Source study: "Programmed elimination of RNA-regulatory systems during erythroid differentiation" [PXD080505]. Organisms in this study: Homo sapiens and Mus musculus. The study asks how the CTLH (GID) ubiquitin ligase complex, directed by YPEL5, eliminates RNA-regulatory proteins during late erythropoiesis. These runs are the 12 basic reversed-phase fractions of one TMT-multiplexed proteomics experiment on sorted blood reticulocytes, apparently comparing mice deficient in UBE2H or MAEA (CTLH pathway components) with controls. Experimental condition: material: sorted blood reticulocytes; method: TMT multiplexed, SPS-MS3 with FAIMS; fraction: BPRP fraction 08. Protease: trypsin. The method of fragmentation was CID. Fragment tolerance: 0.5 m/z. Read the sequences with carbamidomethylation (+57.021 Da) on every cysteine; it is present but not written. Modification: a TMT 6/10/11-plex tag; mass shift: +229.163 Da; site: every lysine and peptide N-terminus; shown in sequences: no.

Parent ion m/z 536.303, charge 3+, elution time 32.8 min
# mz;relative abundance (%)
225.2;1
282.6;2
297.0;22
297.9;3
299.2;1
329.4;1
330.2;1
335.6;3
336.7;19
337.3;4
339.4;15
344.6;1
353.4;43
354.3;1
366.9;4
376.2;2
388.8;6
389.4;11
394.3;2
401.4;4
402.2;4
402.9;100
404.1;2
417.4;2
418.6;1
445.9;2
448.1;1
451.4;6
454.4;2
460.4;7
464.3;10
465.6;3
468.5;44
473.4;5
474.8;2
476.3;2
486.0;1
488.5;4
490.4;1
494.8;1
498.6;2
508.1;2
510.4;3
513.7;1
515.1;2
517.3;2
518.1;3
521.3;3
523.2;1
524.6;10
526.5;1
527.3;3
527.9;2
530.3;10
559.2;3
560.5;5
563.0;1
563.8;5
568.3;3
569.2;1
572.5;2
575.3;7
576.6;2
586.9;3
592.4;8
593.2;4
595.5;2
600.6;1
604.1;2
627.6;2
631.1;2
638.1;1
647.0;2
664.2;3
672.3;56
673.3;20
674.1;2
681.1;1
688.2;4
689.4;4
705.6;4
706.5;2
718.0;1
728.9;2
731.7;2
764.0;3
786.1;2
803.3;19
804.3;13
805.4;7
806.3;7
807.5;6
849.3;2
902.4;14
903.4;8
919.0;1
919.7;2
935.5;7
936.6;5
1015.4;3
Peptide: PHQIVMPSAIER
Match confidence: 0.99
Alternatives: nothing close
Mods: only the fixed ones
Chemical formula: C68[13C]4H120N19[15N]O19S
Matched intensity: 46%
Protein's organism: Mus musculus
Neutral mass: 1605.887 Da
Order taken from the database: P1-H2, P7-S8, A9-R12
Peak labels: b3^2+ at 297.0, y6^2+ at 336.7, b4^2+ at 353.4, b2 at 464.3, b6^2+ at 468.5, precursor-18^3+ at 530.3, b8^2+ at 560.5, y10^2+ at 572.5, b3 at 592.4, b3 isotope at 593.2, y6 at 672.3, y6 isotope at 673.3, y7 at 803.3, y8 at 902.4, y8 isotope at 903.4, b6 at 935.5, b6 isotope at 936.6